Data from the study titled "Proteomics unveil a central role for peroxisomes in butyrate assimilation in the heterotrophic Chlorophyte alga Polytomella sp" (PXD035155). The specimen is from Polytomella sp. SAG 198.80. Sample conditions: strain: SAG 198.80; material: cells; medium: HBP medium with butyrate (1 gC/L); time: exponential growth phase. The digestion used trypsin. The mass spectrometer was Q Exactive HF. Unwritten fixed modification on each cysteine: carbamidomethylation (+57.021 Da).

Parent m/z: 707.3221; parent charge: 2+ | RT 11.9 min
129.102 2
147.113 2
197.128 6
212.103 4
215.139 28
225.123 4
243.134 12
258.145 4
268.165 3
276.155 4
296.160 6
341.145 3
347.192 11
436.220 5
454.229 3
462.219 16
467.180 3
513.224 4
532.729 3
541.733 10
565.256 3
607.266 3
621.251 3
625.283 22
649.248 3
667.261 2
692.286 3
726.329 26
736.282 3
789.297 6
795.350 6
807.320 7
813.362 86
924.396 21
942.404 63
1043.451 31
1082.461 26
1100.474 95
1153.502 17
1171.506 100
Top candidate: ELAGTESTYDAEK (prob. 99%)
Mods: none
Formula: C59H92N14O26
Calculated monoisotopic mass: 1412.6307 Da
Share of listed intensity explained: 92%
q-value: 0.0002
Measured neutral mass: 1412.630 Da
Peak assignments:
y1	147.113
y2	276.155
y3	347.192
y4	462.219
y5	625.283
y6	726.329
y7	813.362
y8	942.404
y9	1043.451
y10	1100.474
y11	1171.506
b2	243.134
y1-H2O	129.102
y2-H2O	258.145
y5-H2O	607.266
y7-H2O	795.350
y8-H2O	924.396
y9-H2O 2+	513.224
y10-H2O	1082.461
y10-H2O 2+	541.733
y11-H2O	1153.502
b2-H2O	225.123
b3-H2O	296.160
b5-H2O	454.229
a2	215.139
int. STYD	467.180